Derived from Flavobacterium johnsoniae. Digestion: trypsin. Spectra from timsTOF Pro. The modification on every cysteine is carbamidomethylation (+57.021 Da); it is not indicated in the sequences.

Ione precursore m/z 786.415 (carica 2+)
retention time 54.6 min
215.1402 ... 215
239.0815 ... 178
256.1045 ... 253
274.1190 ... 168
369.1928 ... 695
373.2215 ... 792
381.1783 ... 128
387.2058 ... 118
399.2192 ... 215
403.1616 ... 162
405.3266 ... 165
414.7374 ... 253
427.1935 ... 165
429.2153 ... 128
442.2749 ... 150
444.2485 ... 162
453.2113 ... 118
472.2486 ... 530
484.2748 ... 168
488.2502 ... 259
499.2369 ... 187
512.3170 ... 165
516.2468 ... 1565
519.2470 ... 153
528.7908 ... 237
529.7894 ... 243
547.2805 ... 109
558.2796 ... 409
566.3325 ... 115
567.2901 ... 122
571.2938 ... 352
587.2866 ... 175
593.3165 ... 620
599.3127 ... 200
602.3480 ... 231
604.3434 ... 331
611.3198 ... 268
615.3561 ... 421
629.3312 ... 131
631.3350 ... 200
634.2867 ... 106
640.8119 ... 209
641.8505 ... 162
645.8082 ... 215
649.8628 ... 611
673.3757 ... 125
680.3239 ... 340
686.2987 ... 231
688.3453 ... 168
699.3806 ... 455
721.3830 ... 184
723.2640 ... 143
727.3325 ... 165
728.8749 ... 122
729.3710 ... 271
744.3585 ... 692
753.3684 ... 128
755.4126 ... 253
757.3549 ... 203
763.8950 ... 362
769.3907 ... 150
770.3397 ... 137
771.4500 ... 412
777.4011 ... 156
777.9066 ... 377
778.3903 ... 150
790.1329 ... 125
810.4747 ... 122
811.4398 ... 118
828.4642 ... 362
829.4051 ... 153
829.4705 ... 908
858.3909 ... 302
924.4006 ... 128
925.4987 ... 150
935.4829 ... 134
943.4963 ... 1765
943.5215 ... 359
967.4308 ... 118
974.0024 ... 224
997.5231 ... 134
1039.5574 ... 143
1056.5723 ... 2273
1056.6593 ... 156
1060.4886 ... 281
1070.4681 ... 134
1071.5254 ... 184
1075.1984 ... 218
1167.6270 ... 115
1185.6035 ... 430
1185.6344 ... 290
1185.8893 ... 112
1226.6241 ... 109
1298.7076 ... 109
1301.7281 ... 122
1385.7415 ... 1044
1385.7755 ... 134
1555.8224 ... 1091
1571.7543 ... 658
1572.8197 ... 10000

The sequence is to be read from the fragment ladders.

Precursor m/z = 786.415, charge = 2+, neutral mass = 1570.815 Da.

y series, read from the C-terminus, beginning at water plus a proton (19.018):
y ion 373.2215: +354.2037 = a gap (residues unknown)
y ion 615.3561: +242.1346 = a gap that may be E + L/I, or K + N (this step gives no order)
y ion 771.4500: +156.0939 = a gap that may be R, or G + V (this step gives no order)
y ion 828.4642: +57.0142 = G
y ion 943.4963: +115.0321 = tentatively D
y ion 1056.5723: +113.0760 = L/I
y ion 1185.6344: +129.0621 = E
y ion 1298.7076: +113.0732 = L/I
y ion 1385.7415: +87.0339 = S
The last y ion falls 186.08 short of MH+, which corresponds to W

The b-ion series, read from the N-terminus, with a start of 1.007 (one proton):
b2 274.1190: +273.1117 = a gap that may be C(+57.02) + L/I, or S + W (this step gives no order)
b3 387.2058: +113.0868 = L/I
b4 516.2468: +129.0410 = E
b5 629.3312: +113.0844 = L/I
b6 744.3585: +115.0273 = tentatively D
b ion 858.3909: +114.0324 = tentatively N, or G + G

Given the precursor mass, the b ion at 858.3909 and the y ion at 771.4500 break bonds that are 57.01 apart: G
Given the precursor mass, the b ion at 858.3909 and the y ion at 615.3561 break bonds that are 99.08 apart: V

These singly charged ions give only part of the sequence: WSLEL[115.0273]GGV[242.1346][354.2037]. L is written for L/I.

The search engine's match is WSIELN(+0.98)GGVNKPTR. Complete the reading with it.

Gap 115.0273 -> N(+0.98) (115.027)
Gap 242.1346 -> NK (242.138)
Gap 354.2037 -> PTR (354.202)
Peptide mass: 1570.810 Da (calculated).

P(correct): 0.99
Peaks accounted for: y10 at 1056.5723 | y9 at 943.4963 | b4 at 516.2468 | y13 at 1385.7415 | y3 at 373.2215 | b3-H2O at 369.1928 | b6 at 744.3585 | y11²⁺ at 593.3165 | y12²⁺ at 649.8628 | y9²⁺ at 472.2486 | y5 at 615.3561 | y7 at 771.4500 | precursor-NH3²⁺ at 777.9066 | y8 at 828.4642 | b8 at 858.3909 | y11 at 1185.6344 | b5-H2O at 611.3198 | a4 at 488.2502 | b2-H2O at 256.1045 | y8²⁺ at 414.7374 | y10²⁺ at 528.7908 | b10 at 1071.5254 | b2 at 274.1190 | b6-NH3 at 727.3325 | precursor-H2O²⁺ at 777.4011 | y9-H2O at 925.4987 | y10-NH3 at 1039.5574 | b5 at 629.3312 | b3 at 387.2058 | y8-NH3 at 811.4398 | y11-H2O at 1167.6270 | y12 at 1298.7076